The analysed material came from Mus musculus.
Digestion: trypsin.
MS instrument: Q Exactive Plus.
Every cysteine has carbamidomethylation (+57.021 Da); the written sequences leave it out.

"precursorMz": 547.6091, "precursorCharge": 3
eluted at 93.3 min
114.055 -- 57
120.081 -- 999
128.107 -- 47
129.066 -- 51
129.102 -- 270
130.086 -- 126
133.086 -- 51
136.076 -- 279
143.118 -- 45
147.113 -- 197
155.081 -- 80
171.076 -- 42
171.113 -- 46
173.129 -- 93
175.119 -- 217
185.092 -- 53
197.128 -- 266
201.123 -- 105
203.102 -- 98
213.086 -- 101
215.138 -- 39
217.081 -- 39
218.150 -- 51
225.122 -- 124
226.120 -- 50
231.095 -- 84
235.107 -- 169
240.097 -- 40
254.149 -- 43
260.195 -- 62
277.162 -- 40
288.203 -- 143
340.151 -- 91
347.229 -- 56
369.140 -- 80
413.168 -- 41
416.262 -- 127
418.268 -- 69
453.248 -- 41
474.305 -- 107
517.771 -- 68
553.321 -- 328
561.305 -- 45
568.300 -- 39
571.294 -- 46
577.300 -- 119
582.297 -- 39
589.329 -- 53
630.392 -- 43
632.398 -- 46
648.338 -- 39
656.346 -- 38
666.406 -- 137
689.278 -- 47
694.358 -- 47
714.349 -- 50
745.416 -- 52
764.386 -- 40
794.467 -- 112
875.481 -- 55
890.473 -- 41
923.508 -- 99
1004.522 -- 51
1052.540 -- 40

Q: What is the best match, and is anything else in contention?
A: (+42.01)-ATDGLHENETLASLK
How sure: 0.99

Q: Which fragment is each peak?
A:
b_1: 114.06
y_1-H2O: 129.10
y_1-NH3: 130.09
y_1: 147.11
y_4-NH3++: 201.12
y_2: 260.20
y_3: 347.23
b_4-H2O: 369.14
y_4: 418.27
y_10++: 571.29
y_6: 632.40
y_12++: 656.35
y_14++: 764.39
y_8: 875.48
y_9: 1004.52

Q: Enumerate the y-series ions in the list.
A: y1, y2, y3, y4, y6, y8, y9, y10, y12 and y14.